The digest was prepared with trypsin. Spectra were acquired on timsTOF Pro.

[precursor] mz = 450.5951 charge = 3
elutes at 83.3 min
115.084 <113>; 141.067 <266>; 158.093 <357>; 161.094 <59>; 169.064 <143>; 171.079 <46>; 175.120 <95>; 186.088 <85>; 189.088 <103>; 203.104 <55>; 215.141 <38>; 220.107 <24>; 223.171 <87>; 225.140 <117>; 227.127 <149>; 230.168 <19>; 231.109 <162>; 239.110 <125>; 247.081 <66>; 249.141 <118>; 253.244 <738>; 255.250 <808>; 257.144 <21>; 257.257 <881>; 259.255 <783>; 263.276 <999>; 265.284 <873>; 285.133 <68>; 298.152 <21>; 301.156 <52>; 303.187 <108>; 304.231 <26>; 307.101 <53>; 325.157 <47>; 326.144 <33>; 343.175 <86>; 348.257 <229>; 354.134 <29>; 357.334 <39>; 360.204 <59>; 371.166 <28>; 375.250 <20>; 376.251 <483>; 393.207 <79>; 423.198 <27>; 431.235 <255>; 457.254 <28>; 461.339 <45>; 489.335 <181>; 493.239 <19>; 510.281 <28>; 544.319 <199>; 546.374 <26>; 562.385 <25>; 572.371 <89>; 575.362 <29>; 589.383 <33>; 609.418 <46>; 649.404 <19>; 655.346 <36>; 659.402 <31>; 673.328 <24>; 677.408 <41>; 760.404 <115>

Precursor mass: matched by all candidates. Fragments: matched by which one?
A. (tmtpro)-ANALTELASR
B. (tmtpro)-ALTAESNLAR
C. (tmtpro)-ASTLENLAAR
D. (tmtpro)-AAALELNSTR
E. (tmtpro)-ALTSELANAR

E ((tmtpro)-ALTSELANAR). Matching b and y ions: 2 for A, 4 for B, 4 for C, 2 for D and 8 for E.

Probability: 0.99
Fragment ions: b1 = 376.25; y1-17 = 158.09; y4 = 431.24; a1 = 348.26; y5 = 544.32; b2 = 489.34; y7 = 760.40; y1 = 175.12; b3-18 = 572.37; y3-17 = 343.18; y3 = 360.20; a2 = 461.34; b4 = 677.41; y6-18 = 655.35; b4-18 = 659.40; a3 = 562.39